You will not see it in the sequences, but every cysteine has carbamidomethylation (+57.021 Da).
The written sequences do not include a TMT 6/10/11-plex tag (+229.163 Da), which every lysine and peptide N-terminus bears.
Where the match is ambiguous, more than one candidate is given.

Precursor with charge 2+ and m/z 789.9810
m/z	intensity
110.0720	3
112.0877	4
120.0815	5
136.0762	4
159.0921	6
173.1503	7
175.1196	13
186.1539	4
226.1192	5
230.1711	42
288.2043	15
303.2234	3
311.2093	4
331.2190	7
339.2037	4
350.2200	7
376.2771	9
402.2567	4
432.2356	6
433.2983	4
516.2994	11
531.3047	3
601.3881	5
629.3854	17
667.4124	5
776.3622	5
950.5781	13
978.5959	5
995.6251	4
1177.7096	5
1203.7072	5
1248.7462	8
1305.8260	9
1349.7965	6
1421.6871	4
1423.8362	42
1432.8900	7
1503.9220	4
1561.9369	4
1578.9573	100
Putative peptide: TANLPLRPGAIVAG
Estimated probability: 99%
Mods: only the fixed ones
Mass error: +1.2 ppm
Matched intensity: 61%
Bond coverage: 8 of 13
Source protein: ABC-type transporter, periplasmic component: PAAT family (H16_A0772, Q0KDK2)
Location: 206-219
Taxon: Cupriavidus necator
Specificity: one end was not made by the enzyme
Fragment annotation: parent = 1578.96; whole tag = 230.17; b4 = 629.39; y10 = 950.58; b3 = 516.30; y13 = 1248.75; b12 = 1432.89; b1 = 331.22; b7-NH3 = 978.60; a4 = 601.39; b11++ = 667.41; int PGA = 226.12; y12 = 1177.71; b10-NH3 = 1203.71; b7 = 995.63; b13 = 1503.92; imm(R-NH3) = 112.09; int PGAI = 339.20; b2 = 402.26; a1 = 303.22

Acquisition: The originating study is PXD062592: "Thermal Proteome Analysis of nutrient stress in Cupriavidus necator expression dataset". In terms of species, the sample is from Cupriavidus necator H16. Sample conditions: strain: H16; material: cells. The enzyme used for digestion was trypsin. Acquired on Q Exactive. These are deconvoluted peaks, so an ion of higher charge, the precursor included, can appear at its 1+ m/z.